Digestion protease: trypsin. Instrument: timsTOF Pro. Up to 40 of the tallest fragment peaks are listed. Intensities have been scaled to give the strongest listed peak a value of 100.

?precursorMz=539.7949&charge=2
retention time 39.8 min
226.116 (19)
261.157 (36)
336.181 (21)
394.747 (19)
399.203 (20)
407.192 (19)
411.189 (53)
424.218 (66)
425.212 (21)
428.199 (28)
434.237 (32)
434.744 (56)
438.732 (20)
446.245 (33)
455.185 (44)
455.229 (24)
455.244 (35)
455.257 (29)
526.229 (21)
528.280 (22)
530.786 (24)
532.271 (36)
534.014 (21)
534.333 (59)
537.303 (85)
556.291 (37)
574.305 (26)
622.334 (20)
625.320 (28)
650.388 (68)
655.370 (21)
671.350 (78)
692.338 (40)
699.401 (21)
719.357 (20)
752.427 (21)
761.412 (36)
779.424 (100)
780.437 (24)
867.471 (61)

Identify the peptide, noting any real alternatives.
EGIELIYNK (confidence 0.99)

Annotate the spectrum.
y2 at 261.16, y3-NH3 at 407.19, b4-H2O at 411.19, y3 at 424.22, precursor-H2O^2+ at 530.79, y4 at 537.30, y5 at 650.39, b6 at 655.37, y6-H2O at 761.41, y6 at 779.42